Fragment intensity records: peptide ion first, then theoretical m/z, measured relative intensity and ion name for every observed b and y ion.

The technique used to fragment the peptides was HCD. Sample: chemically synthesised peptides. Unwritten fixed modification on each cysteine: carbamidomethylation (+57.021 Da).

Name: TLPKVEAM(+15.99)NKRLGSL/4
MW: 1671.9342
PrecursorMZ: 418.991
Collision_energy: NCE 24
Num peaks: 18
132.102 1 y1+
215.139 6 b2+
219.134 1 y2+
389.239 1 y4+
394.243 1 y7++
454.590 1 y12+++
466.603 1 b12+++
467.761 1 y8++
486.941 100 y13+++
503.279 2 y9++
514.620 1 b14+++
524.636 3 y14+++
545.341 1 y5+
567.800 2 y10++
617.335 11 y11++
681.382 5 y12++
729.909 1 y13++
787.478 1 y7+

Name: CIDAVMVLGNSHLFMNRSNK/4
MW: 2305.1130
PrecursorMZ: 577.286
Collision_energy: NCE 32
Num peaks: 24
147.113 20 y1+
261.156 9 y2+
274.122 12 b2+
389.149 15 b3+
460.186 23 b4+
468.898 4 y12+++
504.289 4 y4+
505.266 2 y8++
506.593 7 y13+++
539.616 3 y14+++
559.254 33 b5+
573.795 8 y9++
617.311 10 y10++
618.332 6 y5+
674.333 15 y11++
690.295 18 b6+
702.844 91 y12++
749.372 17 y6+
759.386 100 y13++
789.363 4 b7+
808.920 51 y14++
874.440 37 y15++
896.441 25 y7+
1009.525 12 y8+

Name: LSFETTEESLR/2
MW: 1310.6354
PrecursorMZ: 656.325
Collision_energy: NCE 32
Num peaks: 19
175.119 9 y1+
201.123 19 b2+
288.203 3 y2+
348.192 3 b3+
367.688 1 y6++
375.235 14 y3+
418.211 1 y7++
477.234 4 b4+
482.733 1 y8++
504.278 20 y4+
556.267 2 y9++
578.282 1 b5+
633.320 25 y5+
734.368 48 y6+
835.416 100 y7+
937.415 1 b8+
964.458 55 y8+
1111.527 34 y9+
1198.559 28 y10+